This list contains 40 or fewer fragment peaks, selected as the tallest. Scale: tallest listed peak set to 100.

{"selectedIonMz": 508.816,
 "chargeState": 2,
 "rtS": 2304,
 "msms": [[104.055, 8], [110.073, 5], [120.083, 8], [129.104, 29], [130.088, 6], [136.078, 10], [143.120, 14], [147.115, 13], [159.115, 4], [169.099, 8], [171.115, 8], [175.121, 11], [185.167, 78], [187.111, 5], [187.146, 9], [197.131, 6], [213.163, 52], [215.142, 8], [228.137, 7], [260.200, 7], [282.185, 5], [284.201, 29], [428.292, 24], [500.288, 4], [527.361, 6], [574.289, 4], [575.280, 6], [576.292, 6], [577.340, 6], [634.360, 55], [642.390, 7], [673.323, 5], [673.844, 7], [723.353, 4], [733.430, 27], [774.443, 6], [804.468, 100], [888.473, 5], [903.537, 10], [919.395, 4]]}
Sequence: IVAVGTTSIR, near certain
Mods: none
Molecular formula: C44H81N13O14
Calculated monoisotopic mass: 1015.6026 Da
Matched intensity: 66%
Residues whose order the peaks leave open: S8-I9
Fragment ions:
143.12	internal VA-CO
171.12	internal VA
175.12	y1
185.17	a2
213.16	b2
228.14	internal AVG
284.20	b3
577.34	y5
634.36	y6
642.39	b7
733.43	y7
804.47	y8
903.54	y9

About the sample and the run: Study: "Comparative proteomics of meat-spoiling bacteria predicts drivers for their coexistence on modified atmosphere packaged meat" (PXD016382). Conditions of this sample: material: bacterial cells; medium: meat simulation medium; time: exponential growth phase. The protease used was trypsin. Acquired on Q Exactive HF-X with HCD.